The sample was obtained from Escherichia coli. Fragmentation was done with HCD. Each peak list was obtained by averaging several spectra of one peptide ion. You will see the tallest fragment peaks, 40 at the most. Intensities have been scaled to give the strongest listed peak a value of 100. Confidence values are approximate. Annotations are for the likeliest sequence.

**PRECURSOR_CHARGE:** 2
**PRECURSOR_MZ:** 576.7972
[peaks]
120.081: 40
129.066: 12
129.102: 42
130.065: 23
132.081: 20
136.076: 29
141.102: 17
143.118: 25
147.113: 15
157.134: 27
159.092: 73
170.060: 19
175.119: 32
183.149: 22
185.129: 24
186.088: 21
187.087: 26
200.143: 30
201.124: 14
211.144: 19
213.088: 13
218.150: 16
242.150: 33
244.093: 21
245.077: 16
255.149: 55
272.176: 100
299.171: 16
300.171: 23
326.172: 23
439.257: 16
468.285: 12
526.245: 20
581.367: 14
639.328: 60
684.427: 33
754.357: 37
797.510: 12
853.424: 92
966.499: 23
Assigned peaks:
y1 +R: 175.119
y4 +MGY: 526.245
y5 +I: 639.328
y6 +D: 754.357
y7 +V: 853.424
y8 +I: 966.499
b2 +WI: 300.171
a2: 272.176
immonium Y: 136.076
immonium W: 159.092
Possible sequences:
1. WIVDIMGYR: 99%
Mods: none; Elemental formula: C54H81N13O13S; Monoisotopic mass: 1151.5798 Da; Intensity explained: 42%; Bond coverage: 6 of 8; Order taken from the database: M6-Y8